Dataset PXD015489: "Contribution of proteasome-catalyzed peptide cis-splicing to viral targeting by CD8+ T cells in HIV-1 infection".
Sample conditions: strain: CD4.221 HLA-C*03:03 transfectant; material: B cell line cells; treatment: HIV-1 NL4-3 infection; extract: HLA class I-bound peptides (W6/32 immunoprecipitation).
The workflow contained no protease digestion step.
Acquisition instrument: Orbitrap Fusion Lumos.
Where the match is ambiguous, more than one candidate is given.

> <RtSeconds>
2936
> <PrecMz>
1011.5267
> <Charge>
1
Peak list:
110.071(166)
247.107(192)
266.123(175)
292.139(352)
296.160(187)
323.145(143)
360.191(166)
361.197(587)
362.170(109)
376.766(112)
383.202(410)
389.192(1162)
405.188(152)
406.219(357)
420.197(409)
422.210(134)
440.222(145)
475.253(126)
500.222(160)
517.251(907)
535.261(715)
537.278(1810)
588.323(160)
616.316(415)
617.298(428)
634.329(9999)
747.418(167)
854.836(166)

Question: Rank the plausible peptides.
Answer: YTIPPGHQV
Confidence: almost certain
Other contenders: none found

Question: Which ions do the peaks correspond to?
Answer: 110.071 imm H, 266.123 internal-HQ, 292.139 internal-PGH, 323.145 internal-GHQ, 383.202 y3, 389.192 internal-PPGH, 420.197 internal-PGHQ, 422.210 y4-H2O, 440.222 y4, 475.253 b4, 517.251 internal-PPGHQ, 537.278 y5, 617.298 y6-NH3, 634.329 y6, 747.418 y7

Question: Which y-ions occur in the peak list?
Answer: y3, y4, y5, y6 and y7.